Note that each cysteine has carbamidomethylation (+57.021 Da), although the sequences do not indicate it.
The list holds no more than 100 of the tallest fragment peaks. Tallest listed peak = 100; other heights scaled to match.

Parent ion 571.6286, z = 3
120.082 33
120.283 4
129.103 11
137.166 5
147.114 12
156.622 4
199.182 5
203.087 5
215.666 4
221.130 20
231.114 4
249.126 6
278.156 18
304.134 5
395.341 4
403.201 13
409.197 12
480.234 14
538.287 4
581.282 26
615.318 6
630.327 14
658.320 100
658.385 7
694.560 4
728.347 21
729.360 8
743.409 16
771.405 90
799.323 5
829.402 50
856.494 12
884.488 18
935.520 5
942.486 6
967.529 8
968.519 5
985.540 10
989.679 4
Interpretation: (carb)-LDRTEIITFTAMMK (0.80) / another sequence or form (0.20)
Observed mass: 1711.864 Da
Peak identities: {"120.082": "imm F", "129.103": "a1", "147.114": "y1", "203.087": "internal AM", "221.130": "internal TF-CO", "231.114": "internal TF-H2O", "249.126": "internal TF", "278.156": "y2", "304.134": "internal TAM", "409.197": "y3", "480.234": "y4", "581.282": "y5", "630.327": "a5", "658.320": "b5", "728.347": "y6", "743.409": "a6", "771.405": "b6", "829.402": "y7", "856.494": "a7", "884.488": "b7", "942.486": "y8", "967.529": "b8-H2O", "968.519": "b8-NH3", "985.540": "b8"}

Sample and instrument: The peptides come from proteins digested with trypsin. Acquisition details: instrument Orbitrap Exploris 480, fragmentation HCD.